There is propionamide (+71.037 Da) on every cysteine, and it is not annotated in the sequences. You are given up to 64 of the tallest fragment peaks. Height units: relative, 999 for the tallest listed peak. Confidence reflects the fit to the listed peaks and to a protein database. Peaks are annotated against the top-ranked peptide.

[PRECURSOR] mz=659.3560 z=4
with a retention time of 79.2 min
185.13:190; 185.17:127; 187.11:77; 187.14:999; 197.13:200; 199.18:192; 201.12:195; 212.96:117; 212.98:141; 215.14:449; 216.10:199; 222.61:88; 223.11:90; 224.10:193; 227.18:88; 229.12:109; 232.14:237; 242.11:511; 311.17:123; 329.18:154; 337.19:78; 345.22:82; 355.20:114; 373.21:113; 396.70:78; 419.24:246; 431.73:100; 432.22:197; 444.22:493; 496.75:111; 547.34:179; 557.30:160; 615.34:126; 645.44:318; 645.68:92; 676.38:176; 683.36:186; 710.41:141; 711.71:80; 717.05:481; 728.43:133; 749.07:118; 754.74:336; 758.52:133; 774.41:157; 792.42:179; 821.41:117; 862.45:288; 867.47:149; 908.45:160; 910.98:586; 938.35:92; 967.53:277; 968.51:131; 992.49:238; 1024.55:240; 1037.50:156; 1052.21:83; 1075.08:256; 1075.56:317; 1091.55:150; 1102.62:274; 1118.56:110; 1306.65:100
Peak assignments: 242.11 -> b3-18 | 311.17 -> ITN-18 internal | 329.18 -> ITN internal | 345.22 -> a4 | 355.20 -> b4-18 | 373.21 -> b4 | 419.24 -> y3 | 431.73 -> y6^2 | 547.34 -> y4 | 676.38 -> y5 | 683.36 -> y17^3 | 717.05 -> y18^3 | 754.74 -> y19^3 | 774.41 -> y12^2 | 862.45 -> y6 | 867.47 -> y14^2 | 910.98 -> y15^2 | 967.53 -> y16^2 | 1024.55 -> y17^2 | 1075.08 -> y18^2 | 1306.65 -> y10
Candidates, best first:
* GTTLITNLSSVLKDETVWEKPFR | firm, 99%
Modified residues: none
Elemental formula: C119H192N30O37
Monoisotopic mass: 2633.4065 Da
Explained intensity: 38%
Bond coverage: 12 of 22
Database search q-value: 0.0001
Observed mass: 2633.395 Da
Likely also present: LALETTVLVESYTLPDGR, 3+, precursor 659.69. Ions: 185.13 -> b2 | 232.14 -> y2 | 444.22 -> y4 | 557.30 -> y5 | 821.41 -> y7 | 908.45 -> y8 | 1037.50 -> y9

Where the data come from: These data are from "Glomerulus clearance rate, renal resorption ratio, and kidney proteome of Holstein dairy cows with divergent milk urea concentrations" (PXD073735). Sample organism: Bos taurus. Recorded for this sample: strain: German Holstein; material: kidney cortex and medulla; medium: total mixed ration, 15% crude protein. Digestion protease: trypsin. The mass spectrometer was Q Exactive HF.